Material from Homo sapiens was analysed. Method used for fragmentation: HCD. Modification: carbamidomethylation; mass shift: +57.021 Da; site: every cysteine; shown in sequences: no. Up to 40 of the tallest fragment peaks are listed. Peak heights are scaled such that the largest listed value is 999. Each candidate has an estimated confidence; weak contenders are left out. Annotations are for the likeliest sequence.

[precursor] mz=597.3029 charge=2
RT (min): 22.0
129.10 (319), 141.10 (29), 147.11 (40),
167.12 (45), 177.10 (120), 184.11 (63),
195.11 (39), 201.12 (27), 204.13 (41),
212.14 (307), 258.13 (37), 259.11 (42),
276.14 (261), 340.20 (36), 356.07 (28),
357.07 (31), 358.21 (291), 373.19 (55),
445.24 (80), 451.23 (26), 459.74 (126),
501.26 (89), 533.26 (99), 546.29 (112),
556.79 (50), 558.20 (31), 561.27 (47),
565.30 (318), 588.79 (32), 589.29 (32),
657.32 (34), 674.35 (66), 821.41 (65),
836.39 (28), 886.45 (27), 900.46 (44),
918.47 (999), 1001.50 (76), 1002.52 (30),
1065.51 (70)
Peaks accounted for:
| m/z | ion |
|---|---|
| 147.11 | y1 +K |
| 204.13 | y2 +G |
| 358.21 | y4 +PG |
| 445.24 | y5 +S |
| 546.29 | y6 +T |
| 674.35 | y7 +Q |
| 821.41 | y8 +F |
| 918.47 | y9 +P |
| 459.74 | y9^2 |
| 1065.51 | y10 +M[Oxidation] |
| 533.26 | y10^2 |
| 276.14 | b2 +KM[Oxidation] |
| 373.19 | b3 +P |
| 836.39 | b7 |
| 129.10 | y1-H2O |
| 340.20 | y4-H2O |
| 657.32 | y7-NH3 |
| 900.46 | y9-H2O |
| 451.23 | y9-NH3^2 |
| 1001.50 | y10-CH4SO |
| 501.26 | y10-CH4SO^2 |
| 212.14 | b2-CH4SO |
| 258.13 | b2-H2O |
| 259.11 | b2-NH3 |
| 565.30 | parent-CH4SO^2 |
| 588.79 | parent-NH3^2 |
| 561.27 | int. PFQTS |
| 589.29 | parent-NH3^2 13C |
Putative IDs:
#1 KM[Oxidation]PFQTSPGGK, 99%
Modifications: oxidation on M2; Precursor error: +0.2 ppm; Backbone bonds with an ion: 9 of 10; Protein: Methyl-CpG-binding protein 2 (MECP2, P51608); Neutral mass: 1192.591 Da; Residues the ladder does not order: P8-G9